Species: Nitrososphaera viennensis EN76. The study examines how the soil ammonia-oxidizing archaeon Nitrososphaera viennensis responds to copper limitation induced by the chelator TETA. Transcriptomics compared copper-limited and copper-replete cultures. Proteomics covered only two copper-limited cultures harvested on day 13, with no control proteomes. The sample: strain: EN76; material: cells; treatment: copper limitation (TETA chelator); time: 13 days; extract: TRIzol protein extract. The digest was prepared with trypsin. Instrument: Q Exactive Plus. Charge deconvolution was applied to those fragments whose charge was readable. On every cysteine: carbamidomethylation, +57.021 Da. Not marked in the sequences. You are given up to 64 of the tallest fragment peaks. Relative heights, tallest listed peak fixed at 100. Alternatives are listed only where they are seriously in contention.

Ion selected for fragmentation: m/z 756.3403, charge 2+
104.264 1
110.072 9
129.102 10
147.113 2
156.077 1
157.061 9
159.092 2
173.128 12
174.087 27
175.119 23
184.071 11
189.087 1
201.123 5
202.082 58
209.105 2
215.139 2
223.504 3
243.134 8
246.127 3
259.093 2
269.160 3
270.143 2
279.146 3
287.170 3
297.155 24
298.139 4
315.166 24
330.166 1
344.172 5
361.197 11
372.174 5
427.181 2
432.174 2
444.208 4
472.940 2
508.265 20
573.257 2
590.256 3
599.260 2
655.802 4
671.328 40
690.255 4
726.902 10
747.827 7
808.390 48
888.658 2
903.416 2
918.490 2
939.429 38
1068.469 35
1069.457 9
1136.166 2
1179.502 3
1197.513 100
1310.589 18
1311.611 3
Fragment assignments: y8 (1197.513) | b2 (202.082) | y5 (808.390) | y4 (671.328) | y6 (939.429) | y7 (1068.469) | a2 (174.087) | b3 (315.166) | b3-H2O (297.155) | y1 (175.119) | y3 (508.265) | y9 (1310.589) | internal-SI-CO (173.128) | y2 (361.197) | b2-H2O (184.071) | H immonium (110.072) | internal-IE (243.134) | parent-NH3++ (747.827) | internal-IEE (372.174) | y2-NH3 (344.172) | internal-SI (201.123) | y9++ (655.802) | b4 (444.208) | b3-NH3 (298.139) | y8-H2O (1179.502) | y8-H2O++ (590.256) | a3 (287.170) | internal-IE-CO (215.139) | W immonium (159.092) | y8++ (599.260) | b4-NH3 (427.181) | internal-EE (259.093) | internal-SIE (330.166)
Shortlist:
#1 NSIEEMHYFWR - 0.99
Elemental formula: C69H94N18O19S | Calculated monoisotopic mass: 1510.6663 Da | Share of listed intensity explained: 87% | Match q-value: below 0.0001 | Protein match: Putative [LysW]-lysine/[LysW]-ornithine hydrolase (lysK, A0A060HLK9) | Taxon: Nitrososphaera viennensis | Measured neutral mass: 1510.666 Da | Residues whose order the peaks leave open: N1-S2